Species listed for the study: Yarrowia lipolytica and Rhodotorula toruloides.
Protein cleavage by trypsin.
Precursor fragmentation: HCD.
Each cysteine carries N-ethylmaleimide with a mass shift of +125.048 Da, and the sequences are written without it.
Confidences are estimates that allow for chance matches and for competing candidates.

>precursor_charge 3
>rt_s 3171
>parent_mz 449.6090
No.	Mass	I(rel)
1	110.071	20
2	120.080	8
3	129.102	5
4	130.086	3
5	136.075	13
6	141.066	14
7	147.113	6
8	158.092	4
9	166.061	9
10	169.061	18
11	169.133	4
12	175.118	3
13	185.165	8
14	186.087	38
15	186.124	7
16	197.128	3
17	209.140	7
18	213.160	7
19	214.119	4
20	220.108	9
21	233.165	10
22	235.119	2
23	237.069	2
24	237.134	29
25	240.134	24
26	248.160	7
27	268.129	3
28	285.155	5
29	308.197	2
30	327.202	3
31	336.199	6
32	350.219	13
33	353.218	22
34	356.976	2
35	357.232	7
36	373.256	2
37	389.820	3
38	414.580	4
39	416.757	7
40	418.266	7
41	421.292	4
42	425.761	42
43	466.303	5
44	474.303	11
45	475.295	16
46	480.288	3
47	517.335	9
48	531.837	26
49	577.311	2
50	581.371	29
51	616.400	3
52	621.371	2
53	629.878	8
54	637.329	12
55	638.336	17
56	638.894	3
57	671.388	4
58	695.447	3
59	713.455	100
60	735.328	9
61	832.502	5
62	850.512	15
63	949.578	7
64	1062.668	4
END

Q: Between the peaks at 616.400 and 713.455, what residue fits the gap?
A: The difference is 97.055, which corresponds to proline (P), residue mass 97.053.

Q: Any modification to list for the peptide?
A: No, there is none to report.

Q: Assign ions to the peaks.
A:
147.11	y1 +K
248.16	y2 +T
418.27	y4 +GL
517.34	y5 +V
616.40	y6 +V
713.46	y7 +P
357.23	y7++
850.51	y8 +H
425.76	y8++
949.58	y9 +V
475.30	y9++
1062.67	y10 +L
531.84	y10++
581.37	y11++ +V
186.09	b2 +AN
285.16	b3 +V
129.10	y1-H2O
130.09	y1-NH3
695.45	y7-H2O
832.50	y8-H2O
416.76	y8-H2O++
629.88	y12-NH3++
169.06	b2-NH3
268.13	b3-NH3
158.09	a2
169.13	PV-CO internal
185.17	VL-CO internal
186.12	NV-CO internal
197.13	PV internal
209.14	VH-CO internal
213.16	VL internal
214.12	NV internal
235.12	HP internal
237.13	VH internal
327.20	NVL internal
350.22	LVH internal
353.22	PVVG internal
466.30	PVVGL internal
110.07	imm H

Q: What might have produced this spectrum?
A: ANVLVHPVVGLTK (high, 99%)

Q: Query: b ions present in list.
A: b2 and b3.